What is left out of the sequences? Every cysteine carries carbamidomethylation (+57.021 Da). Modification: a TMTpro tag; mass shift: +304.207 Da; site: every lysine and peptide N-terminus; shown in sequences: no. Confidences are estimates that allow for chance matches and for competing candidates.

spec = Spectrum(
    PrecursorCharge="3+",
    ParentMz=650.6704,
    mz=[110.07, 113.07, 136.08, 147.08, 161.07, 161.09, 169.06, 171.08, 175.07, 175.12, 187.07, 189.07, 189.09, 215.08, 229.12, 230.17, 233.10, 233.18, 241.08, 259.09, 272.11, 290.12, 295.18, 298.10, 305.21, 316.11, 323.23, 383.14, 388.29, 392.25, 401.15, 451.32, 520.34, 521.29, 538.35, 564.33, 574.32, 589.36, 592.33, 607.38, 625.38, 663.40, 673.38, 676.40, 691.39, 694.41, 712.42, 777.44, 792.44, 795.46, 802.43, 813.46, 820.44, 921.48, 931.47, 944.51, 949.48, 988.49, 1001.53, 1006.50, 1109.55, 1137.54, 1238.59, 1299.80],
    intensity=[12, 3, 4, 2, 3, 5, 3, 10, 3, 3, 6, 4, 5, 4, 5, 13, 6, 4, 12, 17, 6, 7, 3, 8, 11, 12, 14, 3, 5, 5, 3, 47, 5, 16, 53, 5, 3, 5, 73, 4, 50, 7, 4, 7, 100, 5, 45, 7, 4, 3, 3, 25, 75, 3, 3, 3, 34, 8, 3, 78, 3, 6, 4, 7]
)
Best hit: SEAVEEGMTSSSK
Confidence: 0.99
Mods: only the fixed ones
Molecular formula: C68[13C]14H138N16[15N]4O31S
Mass error: -0.8 ppm
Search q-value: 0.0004
Protein match: A-kinase anchor protein 1, mitochondrial (AKAP1, A0A9F2QA03)
Protein's organism: Python bivittatus
Measured neutral mass: 1948.989 Da
Stretches of unproven order: none
Peak annotations: [(147.08, "int(SS-CO)"), (161.07, "int(GM-CO)"), (161.09, "int(TS-CO)"), (169.06, "int(EG-H2O)"), (171.08, "int(TS-H2O)"), (175.07, "int(SS)"), (187.07, "int(EG)"), (189.07, "int(GM)"), (189.09, "int(TS)"), (215.08, "int(MT-H2O)"), (229.12, "int(VE)"), (233.10, "int(MT)"), (241.08, "int(EE-H2O)"), (259.09, "int(EE)"), (272.11, "int(GMT-H2O)"), (290.12, "int(GMT)"), (298.10, "int(EEG-H2O)"), (305.21, "whole tag"), (316.11, "int(EEG)"), (392.25, "b1"), (451.32, "y1"), (520.34, "y2-H2O"), (521.29, "b2"), (538.35, "y2"), (564.33, "a3"), (574.32, "b3-H2O"), (592.33, "b3"), (607.38, "y3-H2O"), (625.38, "y3"), (663.40, "a4"), (673.38, "b4-H2O"), (691.39, "b4"), (694.41, "y4-H2O"), (712.42, "y4"), (792.44, "a5"), (795.46, "y5-H2O"), (802.43, "b5-H2O"), (813.46, "y5"), (820.44, "b5"), (921.48, "a6"), (931.47, "b6-H2O"), (944.51, "y6"), (949.48, "b6"), (988.49, "b7-H2O"), (1001.53, "y7"), (1006.50, "b7"), (1109.55, "a8"), (1137.54, "b8"), (1238.59, "b9")]

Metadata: In terms of species, the sample is from Python bivittatus. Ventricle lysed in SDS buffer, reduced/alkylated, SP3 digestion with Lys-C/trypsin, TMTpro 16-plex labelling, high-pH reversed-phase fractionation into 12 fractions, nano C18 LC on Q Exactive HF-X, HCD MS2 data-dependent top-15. The protease here was trypsin. Instrument: Q Exactive HF-X. Fragment m/z values are singly charged equivalents where a charge could be assigned, and as recorded otherwise.